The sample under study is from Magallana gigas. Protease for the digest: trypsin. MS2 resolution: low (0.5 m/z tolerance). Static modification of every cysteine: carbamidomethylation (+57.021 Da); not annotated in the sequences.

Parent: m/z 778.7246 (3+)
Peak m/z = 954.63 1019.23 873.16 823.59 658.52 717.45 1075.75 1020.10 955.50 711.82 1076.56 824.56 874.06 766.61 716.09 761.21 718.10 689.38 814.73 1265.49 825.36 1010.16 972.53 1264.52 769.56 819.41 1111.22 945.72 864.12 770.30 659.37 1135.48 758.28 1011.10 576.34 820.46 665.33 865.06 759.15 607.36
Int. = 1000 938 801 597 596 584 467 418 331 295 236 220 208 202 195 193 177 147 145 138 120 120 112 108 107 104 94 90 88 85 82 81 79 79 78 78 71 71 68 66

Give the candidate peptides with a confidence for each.
LAIEYVNTDPAGRDPDTPVYK (0.99)

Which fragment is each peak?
{"607.36": "y5", "658.52": "y12++", "689.38": "b6", "716.09": "y13++", "717.45": "y19+++", "758.28": "b14++", "766.61": "y14++", "819.41": "y7", "823.59": "y15++", "864.12": "y16-H2O++ or b16++", "873.16": "y16++", "954.63": "y17++", "1010.16": "y18-H2O++", "1019.23": "y18++", "1075.75": "y19++", "1111.22": "y20++"}